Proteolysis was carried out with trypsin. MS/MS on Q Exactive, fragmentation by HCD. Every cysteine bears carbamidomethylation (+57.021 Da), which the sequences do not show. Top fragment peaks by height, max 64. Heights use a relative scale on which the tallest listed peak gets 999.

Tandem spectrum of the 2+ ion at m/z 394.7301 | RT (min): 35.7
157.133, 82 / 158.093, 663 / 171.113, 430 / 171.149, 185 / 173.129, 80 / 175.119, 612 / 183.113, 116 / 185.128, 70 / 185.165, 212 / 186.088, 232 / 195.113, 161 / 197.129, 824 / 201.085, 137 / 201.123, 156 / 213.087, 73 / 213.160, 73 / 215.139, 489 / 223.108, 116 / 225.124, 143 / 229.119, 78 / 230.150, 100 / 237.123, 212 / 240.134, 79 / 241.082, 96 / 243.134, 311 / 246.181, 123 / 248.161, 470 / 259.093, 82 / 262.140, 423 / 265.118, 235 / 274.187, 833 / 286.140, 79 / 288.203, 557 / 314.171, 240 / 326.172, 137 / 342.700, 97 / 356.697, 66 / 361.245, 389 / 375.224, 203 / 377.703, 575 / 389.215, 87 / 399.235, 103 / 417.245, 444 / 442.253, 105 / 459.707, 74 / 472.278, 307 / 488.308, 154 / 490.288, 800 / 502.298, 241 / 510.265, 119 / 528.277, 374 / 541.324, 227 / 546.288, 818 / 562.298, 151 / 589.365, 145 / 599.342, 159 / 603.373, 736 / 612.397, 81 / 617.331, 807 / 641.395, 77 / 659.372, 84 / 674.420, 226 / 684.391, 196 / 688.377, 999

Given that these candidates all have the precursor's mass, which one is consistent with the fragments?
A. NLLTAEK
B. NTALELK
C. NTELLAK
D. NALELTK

Choose D, NALELTK.

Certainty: 99%
Labelled peaks: 158.093 is a2, 186.088 is b2, 230.150 is y2-H2O, 248.161 is y2, 314.171 is internal ALE, 361.245 is y3, 472.278 is y4-H2O, 490.288 is y4, 603.373 is y5